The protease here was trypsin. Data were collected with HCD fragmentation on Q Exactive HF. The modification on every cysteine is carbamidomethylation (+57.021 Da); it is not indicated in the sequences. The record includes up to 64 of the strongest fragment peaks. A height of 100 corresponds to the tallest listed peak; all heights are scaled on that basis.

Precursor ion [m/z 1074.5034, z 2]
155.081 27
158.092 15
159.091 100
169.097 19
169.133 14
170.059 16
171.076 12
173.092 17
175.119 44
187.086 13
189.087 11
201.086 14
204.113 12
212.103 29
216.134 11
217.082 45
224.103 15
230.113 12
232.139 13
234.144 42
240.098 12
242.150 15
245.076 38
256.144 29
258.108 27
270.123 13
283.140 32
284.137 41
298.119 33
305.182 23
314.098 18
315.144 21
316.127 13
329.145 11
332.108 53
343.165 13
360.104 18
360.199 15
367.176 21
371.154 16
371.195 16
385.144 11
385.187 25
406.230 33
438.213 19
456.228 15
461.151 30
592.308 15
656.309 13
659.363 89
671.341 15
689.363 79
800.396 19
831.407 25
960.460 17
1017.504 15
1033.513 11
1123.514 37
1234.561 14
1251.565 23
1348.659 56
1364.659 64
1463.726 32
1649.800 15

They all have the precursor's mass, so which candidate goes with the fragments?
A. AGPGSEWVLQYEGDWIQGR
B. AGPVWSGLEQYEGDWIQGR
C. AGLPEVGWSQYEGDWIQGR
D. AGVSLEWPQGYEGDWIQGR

Option: A; peptide: AGPGSEWVLQYEGDWIQGR.

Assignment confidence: 90%
Peak identities:
ion	m/z
y1-NH3	158.092
immonium W	159.091
y1	175.119
int GPG	212.103
y2	232.139
b4	283.140
y3	360.199
int PGSE	371.154
y5	659.363
y7	831.407
y8	960.460
y9	1123.514
y10-NH3	1234.561
y10	1251.565
y11	1364.659
y12	1463.726
y13	1649.800